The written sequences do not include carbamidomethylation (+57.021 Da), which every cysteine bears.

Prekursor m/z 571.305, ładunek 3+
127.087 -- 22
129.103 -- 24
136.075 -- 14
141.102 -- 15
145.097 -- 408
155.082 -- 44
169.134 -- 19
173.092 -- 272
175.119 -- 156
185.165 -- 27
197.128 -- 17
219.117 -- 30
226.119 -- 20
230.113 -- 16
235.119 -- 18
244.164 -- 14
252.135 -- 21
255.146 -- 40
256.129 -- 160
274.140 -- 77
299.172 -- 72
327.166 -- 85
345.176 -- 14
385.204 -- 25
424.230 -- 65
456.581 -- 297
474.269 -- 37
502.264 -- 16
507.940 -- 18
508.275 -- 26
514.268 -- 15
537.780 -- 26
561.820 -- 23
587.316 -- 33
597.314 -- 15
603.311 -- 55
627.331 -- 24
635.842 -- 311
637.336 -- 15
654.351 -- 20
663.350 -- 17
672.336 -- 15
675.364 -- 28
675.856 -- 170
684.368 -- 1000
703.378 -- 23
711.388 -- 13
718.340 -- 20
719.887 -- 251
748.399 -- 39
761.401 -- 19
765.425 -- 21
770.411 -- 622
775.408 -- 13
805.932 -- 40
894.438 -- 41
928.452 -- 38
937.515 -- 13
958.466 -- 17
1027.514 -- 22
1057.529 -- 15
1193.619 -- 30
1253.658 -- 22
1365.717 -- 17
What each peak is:
a(2): 145.097
b(2)-18: 155.082
int(PV-28): 169.134
b(2): 173.092
y(1): 175.119
int(PV): 197.128
b(3)-18: 256.129
b(3): 274.140
b(4)-18: 327.166
b(4): 345.176
y(4): 474.269
y(9)^2: 537.780
y(10)^2: 587.316
y(5): 603.311
y(11)-17^2: 627.331
y(11)^2: 635.842
y(12)-18^2: 675.364
y(12)-17^2: 675.856
y(12)^2: 684.368
y(6): 718.340
y(13)^2: 719.887
y(14)-18^2: 761.401
y(14)^2: 770.411
y(15)^2: 805.932
y(8)-17: 958.466
y(9)-17: 1057.529
y(11)-17: 1253.658
Assignment: TATAPPVVTRDEVAER (high)
Mods: none; Molecular formula: C72H122N22O26; Monoisotopic mass: 1710.8901 Da; Intensity explained: 77%; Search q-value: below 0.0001; Protein: NADH-quinone oxidoreductase chain M (NADH dehydrogenase I, chain M) (NDH-1, chain M) (nuoM, Q0RRV6); Residues: 170-185; Observed mass: 1710.893 Da

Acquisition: The material is from Frankia alni ACN14a. The sample: strain: ACN14a. The protease used was trypsin. Spectra were acquired on Q Exactive.